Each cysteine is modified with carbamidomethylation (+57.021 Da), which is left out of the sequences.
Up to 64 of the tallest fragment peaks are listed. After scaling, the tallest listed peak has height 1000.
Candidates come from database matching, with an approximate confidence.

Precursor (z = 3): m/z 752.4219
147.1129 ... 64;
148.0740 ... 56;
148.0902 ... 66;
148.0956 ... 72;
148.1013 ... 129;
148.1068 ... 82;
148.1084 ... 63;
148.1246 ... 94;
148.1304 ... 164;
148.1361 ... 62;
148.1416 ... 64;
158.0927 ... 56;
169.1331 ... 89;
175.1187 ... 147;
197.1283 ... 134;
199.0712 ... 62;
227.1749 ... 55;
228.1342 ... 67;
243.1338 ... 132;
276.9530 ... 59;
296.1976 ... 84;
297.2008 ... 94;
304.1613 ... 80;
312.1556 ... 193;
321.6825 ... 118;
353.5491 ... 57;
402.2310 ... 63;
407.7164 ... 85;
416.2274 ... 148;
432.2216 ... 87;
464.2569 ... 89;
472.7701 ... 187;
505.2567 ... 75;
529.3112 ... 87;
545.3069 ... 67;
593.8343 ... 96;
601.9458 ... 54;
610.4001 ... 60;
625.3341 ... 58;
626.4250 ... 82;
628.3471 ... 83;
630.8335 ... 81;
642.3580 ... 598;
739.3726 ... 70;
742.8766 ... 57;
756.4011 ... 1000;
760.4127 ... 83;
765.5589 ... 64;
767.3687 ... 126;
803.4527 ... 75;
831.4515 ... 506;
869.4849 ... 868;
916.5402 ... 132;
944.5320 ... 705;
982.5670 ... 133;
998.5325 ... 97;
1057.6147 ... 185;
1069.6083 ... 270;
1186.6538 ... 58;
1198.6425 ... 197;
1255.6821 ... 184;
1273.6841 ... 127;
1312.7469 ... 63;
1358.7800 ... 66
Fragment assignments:
175.1187 → y1
304.1613 → y2
432.2216 → y3
545.3069 → y4
642.3580 → y5
321.6825 → y5++
756.4011 → y6
869.4849 → y7
982.5670 → y8
1069.6083 → y9
1198.6425 → y10
760.4127 → b6
831.4515 → b7
416.2274 → b7++
944.5320 → b8
472.7701 → b8++
1057.6147 → b9
529.3112 → b9++
1186.6538 → b10
593.8343 → b10++
1273.6841 → b11
158.0927 → y1-NH3
625.3341 → y5-NH3
739.3726 → y6-NH3
407.7164 → b7-NH3++
464.2569 → b8-NH3++
1255.6821 → b11-H2O
803.4527 → a7
916.5402 → a8
227.1749 → int. LL
228.1342 → int. IN
243.1338 → int. LE
Suggested sequence: LRQFTNALLESLINPLQER (0.99)
PTMs: none | Elemental formula: C100H167N29O30 | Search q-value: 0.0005 | Species: Homo sapiens | Precursor neutral mass: 2254.244 Da | Residues whose order the peaks leave open: L1-N6

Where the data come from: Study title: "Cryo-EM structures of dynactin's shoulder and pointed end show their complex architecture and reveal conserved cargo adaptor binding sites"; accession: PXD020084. The sample material stems from Homo sapiens. Recorded for this sample: run type: fraction series; material: purified dynactin complex from brain; treatment: BS3 crosslinking; dose: 1.5 mM BS3; time: 2 hours crosslinking at 4 °C; extract: strong cation exchange crosslink enrichment; fraction: SCX fractions 16-17. The digesting enzyme was trypsin. Measured on Orbitrap Fusion Lumos.